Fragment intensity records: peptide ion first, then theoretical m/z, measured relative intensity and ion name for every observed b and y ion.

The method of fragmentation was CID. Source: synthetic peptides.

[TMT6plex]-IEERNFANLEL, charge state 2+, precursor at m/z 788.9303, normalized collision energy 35
x: 343.254 | abundance: 4 | id: b1+
x: 436.245 | abundance: 2 | id: b5++
x: 472.297 | abundance: 10 | id: b2+
x: 509.780 | abundance: 2 | id: b6++
x: 545.298 | abundance: 7 | id: b7++
x: 559.309 | abundance: 1 | id: y5+
x: 601.339 | abundance: 6 | id: b3+
x: 602.320 | abundance: 32 | id: b8++
x: 658.862 | abundance: 25 | id: b9++
x: 706.377 | abundance: 1 | id: y6+
x: 723.383 | abundance: 100 | id: b10++
x: 757.441 | abundance: 5 | id: b4+
x: 871.484 | abundance: 1 | id: b5+
x: 976.521 | abundance: 5 | id: y8+
x: 1018.552 | abundance: 1 | id: b6+
x: 1089.589 | abundance: 3 | id: b7+
x: 1105.564 | abundance: 8 | id: y9+
x: 1203.632 | abundance: 3 | id: b8+
x: 1234.606 | abundance: 5 | id: y10+
x: 1316.716 | abundance: 2 | id: b9+

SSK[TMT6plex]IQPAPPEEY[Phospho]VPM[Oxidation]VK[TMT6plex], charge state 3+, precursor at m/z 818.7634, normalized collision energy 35
x: 360.220 | abundance: 4 | id: y4++
x: 376.276 | abundance: 7 | id: y1+
x: 471.285 | abundance: 4 | id: b7++
x: 475.344 | abundance: 2 | id: y2+
x: 519.811 | abundance: 2 | id: b8++
x: 568.337 | abundance: 2 | id: b9++
x: 595.790 | abundance: 1 | id: y7++
x: 622.380 | abundance: 1 | id: y3+
x: 632.859 | abundance: 3 | id: b10++
x: 645.413 | abundance: 4 | id: b4+
x: 660.311 | abundance: 1 | id: y8++
x: 697.380 | abundance: 4 | id: b11++
x: 708.838 | abundance: 2 | id: y9++
x: 719.432 | abundance: 25 | id: y4+
x: 757.364 | abundance: 100 | id: y10++
x: 773.472 | abundance: 12 | id: b5+
x: 792.883 | abundance: 14 | id: y11++
x: 841.409 | abundance: 12 | id: y12++
x: 868.429 | abundance: 34 | id: b13++
x: 870.525 | abundance: 2 | id: b6+
x: 905.438 | abundance: 2 | id: y13++
x: 916.955 | abundance: 2 | id: b14++
x: 941.562 | abundance: 47 | id: b7+
x: 990.473 | abundance: 1 | id: b15++
x: 1038.615 | abundance: 1 | id: b8+
x: 1040.007 | abundance: 2 | id: b16++
x: 1061.530 | abundance: 2 | id: y6+
x: 1140.609 | abundance: 2 | id: y15++
x: 1190.573 | abundance: 1 | id: y7+
x: 1416.668 | abundance: 2 | id: y9+
x: 1513.721 | abundance: 2 | id: y10+

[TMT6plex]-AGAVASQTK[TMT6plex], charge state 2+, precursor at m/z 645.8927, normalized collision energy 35
x: 301.207 | abundance: 30 | id: b1+
x: 346.711 | abundance: 2 | id: y4++
x: 358.229 | abundance: 37 | id: b2+
x: 376.276 | abundance: 66 | id: y1+
x: 382.229 | abundance: 9 | id: y5++
x: 429.266 | abundance: 64 | id: b3+
x: 431.763 | abundance: 91 | id: y6++
x: 477.323 | abundance: 48 | id: y2+
x: 528.334 | abundance: 88 | id: b4+
x: 599.371 | abundance: 51 | id: b5+
x: 605.382 | abundance: 27 | id: y3+
x: 686.403 | abundance: 24 | id: b6+
x: 692.414 | abundance: 66 | id: y4+
x: 763.451 | abundance: 78 | id: y5+
x: 814.462 | abundance: 100 | id: b7+
x: 862.520 | abundance: 39 | id: y6+
x: 915.510 | abundance: 45 | id: b8+
x: 933.557 | abundance: 34 | id: y7+
x: 990.578 | abundance: 59 | id: y8+

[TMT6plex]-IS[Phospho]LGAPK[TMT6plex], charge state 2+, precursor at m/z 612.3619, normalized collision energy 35
x: 343.254 | abundance: 23 | id: b1+
x: 376.276 | abundance: 8 | id: y1+
x: 473.328 | abundance: 100 | id: y2+
x: 510.253 | abundance: 13 | id: b2+
x: 544.366 | abundance: 15 | id: y3+
x: 601.387 | abundance: 46 | id: y4+
x: 623.337 | abundance: 3 | id: b3+
x: 680.358 | abundance: 12 | id: b4+
x: 714.471 | abundance: 61 | id: y5+
x: 751.395 | abundance: 57 | id: b5+
x: 848.448 | abundance: 2 | id: b6+
x: 881.469 | abundance: 6 | id: y6+

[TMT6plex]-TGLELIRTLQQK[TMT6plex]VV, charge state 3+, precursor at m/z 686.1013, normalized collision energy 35
x: 331.218 | abundance: 9 | id: b1+
x: 388.239 | abundance: 7 | id: b2+
x: 501.323 | abundance: 12 | id: b3+
x: 506.821 | abundance: 14 | id: b7++
x: 557.345 | abundance: 7 | id: b8++
x: 574.413 | abundance: 22 | id: y3+
x: 600.885 | abundance: 9 | id: y8++
x: 613.887 | abundance: 64 | id: b9++
x: 630.366 | abundance: 62 | id: b4+
x: 657.427 | abundance: 16 | id: y9++
x: 677.916 | abundance: 7 | id: b10++
x: 702.471 | abundance: 17 | id: y4+
x: 713.969 | abundance: 100 | id: y10++
x: 741.946 | abundance: 19 | id: b11++
x: 743.450 | abundance: 45 | id: b5+
x: 778.490 | abundance: 24 | id: y11++
x: 830.530 | abundance: 21 | id: y5+
x: 835.032 | abundance: 14 | id: y12++
x: 856.534 | abundance: 28 | id: b6+
x: 863.543 | abundance: 76 | id: y13++
x: 920.575 | abundance: 3 | id: b12++
x: 943.614 | abundance: 24 | id: y6+
x: 970.109 | abundance: 5 | id: b13++
x: 1044.661 | abundance: 21 | id: y7+
x: 1226.767 | abundance: 2 | id: b9+
x: 1354.826 | abundance: 3 | id: b10+
x: 1482.884 | abundance: 3 | id: b11+

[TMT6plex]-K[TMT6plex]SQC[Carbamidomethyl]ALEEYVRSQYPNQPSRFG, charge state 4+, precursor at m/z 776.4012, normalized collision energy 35
x: 294.218 | abundance: 10 | id: b1++
x: 337.734 | abundance: 3 | id: b2++
x: 346.180 | abundance: 6 | id: y6++
x: 379.209 | abundance: 6 | id: y3+
x: 401.763 | abundance: 23 | id: b3++
x: 403.201 | abundance: 3 | id: y7++
x: 451.728 | abundance: 6 | id: y8++
x: 466.241 | abundance: 6 | id: y4+
x: 479.573 | abundance: 3 | id: y12+++
x: 481.778 | abundance: 42 | id: b4++
x: 512.595 | abundance: 3 | id: y13+++
x: 517.297 | abundance: 58 | id: b5++
x: 533.259 | abundance: 6 | id: y9++
x: 563.294 | abundance: 42 | id: y5+
x: 566.950 | abundance: 3 | id: y14+++
x: 573.839 | abundance: 52 | id: b6++
x: 587.428 | abundance: 26 | id: b1+
x: 597.289 | abundance: 6 | id: y10++
x: 608.334 | abundance: 35 | id: b11+++
x: 609.964 | abundance: 10 | id: y15+++
x: 637.345 | abundance: 16 | id: b12+++
x: 638.360 | abundance: 84 | id: b7++
x: 640.805 | abundance: 13 | id: y11++
x: 652.978 | abundance: 6 | id: y16+++
x: 674.460 | abundance: 39 | id: b2+
x: 680.031 | abundance: 61 | id: b13+++
x: 690.673 | abundance: 10 | id: y17+++
x: 691.352 | abundance: 23 | id: y6+
x: 702.881 | abundance: 100 | id: b8++
x: 714.352 | abundance: 45 | id: y18+++
x: 718.855 | abundance: 26 | id: y12++
x: 734.386 | abundance: 68 | id: b14+++
x: 766.737 | abundance: 10 | id: b15+++
x: 767.695 | abundance: 26 | id: y19+++
x: 768.389 | abundance: 6 | id: y13++
x: 784.413 | abundance: 45 | id: b9++
x: 802.519 | abundance: 13 | id: b3+
x: 804.751 | abundance: 42 | id: b16+++
x: 805.395 | abundance: 29 | id: y7+
x: 810.382 | abundance: 26 | id: y20+++
x: 833.947 | abundance: 26 | id: b10++
x: 839.392 | abundance: 6 | id: y21+++
x: 847.437 | abundance: 55 | id: b17+++
x: 849.921 | abundance: 55 | id: y14++
x: 879.788 | abundance: 6 | id: b18+++
x: 902.448 | abundance: 81 | id: y8+
x: 908.799 | abundance: 13 | id: b19+++
x: 911.998 | abundance: 10 | id: b11++
x: 914.442 | abundance: 81 | id: y15++
x: 955.514 | abundance: 16 | id: b12++
x: 960.832 | abundance: 10 | id: b20+++
x: 962.549 | abundance: 16 | id: b4+
x: 978.964 | abundance: 84 | id: y16++
x: 1009.855 | abundance: 6 | id: b21+++
x: 1019.543 | abundance: 35 | id: b13++
x: 1033.586 | abundance: 10 | id: b5+
x: 1035.506 | abundance: 45 | id: y17++
x: 1065.511 | abundance: 23 | id: y9+
x: 1071.024 | abundance: 23 | id: y18++
x: 1101.075 | abundance: 23 | id: b14++
x: 1146.671 | abundance: 6 | id: b6+
x: 1151.039 | abundance: 32 | id: y19++
x: 1193.570 | abundance: 10 | id: y10+
x: 1206.623 | abundance: 19 | id: b16++
x: 1215.069 | abundance: 3 | id: y20++
x: 1258.585 | abundance: 19 | id: y21++
x: 1270.652 | abundance: 6 | id: b17++
x: 1275.713 | abundance: 6 | id: b7+
x: 1280.602 | abundance: 19 | id: y11+

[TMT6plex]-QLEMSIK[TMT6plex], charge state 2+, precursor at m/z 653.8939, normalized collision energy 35
x: 358.229 | abundance: 74 | id: b1+
x: 376.276 | abundance: 61 | id: y1+
x: 471.313 | abundance: 38 | id: b2+
x: 475.283 | abundance: 1 | id: y6++
x: 489.360 | abundance: 28 | id: y2+
x: 576.392 | abundance: 51 | id: y3+
x: 600.355 | abundance: 88 | id: b3+
x: 707.432 | abundance: 90 | id: y4+
x: 731.396 | abundance: 31 | id: b4+
x: 818.428 | abundance: 44 | id: b5+
x: 836.475 | abundance: 63 | id: y5+
x: 931.512 | abundance: 22 | id: b6+
x: 949.559 | abundance: 100 | id: y6+

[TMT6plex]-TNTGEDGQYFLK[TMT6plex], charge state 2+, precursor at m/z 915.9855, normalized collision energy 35
x: 331.218 | abundance: 4 | id: b1+
x: 376.276 | abundance: 21 | id: y1+
x: 445.261 | abundance: 4 | id: b2+
x: 489.360 | abundance: 11 | id: y2+
x: 546.308 | abundance: 6 | id: b3+
x: 603.330 | abundance: 3 | id: b4+
x: 636.428 | abundance: 13 | id: y3+
x: 732.373 | abundance: 13 | id: b5+
x: 750.880 | abundance: 2 | id: y11++
x: 799.492 | abundance: 12 | id: y4+
x: 847.399 | abundance: 100 | id: b6+
x: 904.421 | abundance: 1 | id: b7+
x: 927.550 | abundance: 1 | id: y5+
x: 984.572 | abundance: 84 | id: y6+
x: 1032.479 | abundance: 10 | id: b8+
x: 1099.599 | abundance: 12 | id: y7+
x: 1195.543 | abundance: 9 | id: b9+
x: 1228.641 | abundance: 3 | id: y8+
x: 1285.663 | abundance: 9 | id: y9+
x: 1342.611 | abundance: 10 | id: b10+
x: 1386.710 | abundance: 5 | id: y10+
x: 1455.695 | abundance: 16 | id: b11+
x: 1500.753 | abundance: 6 | id: y11+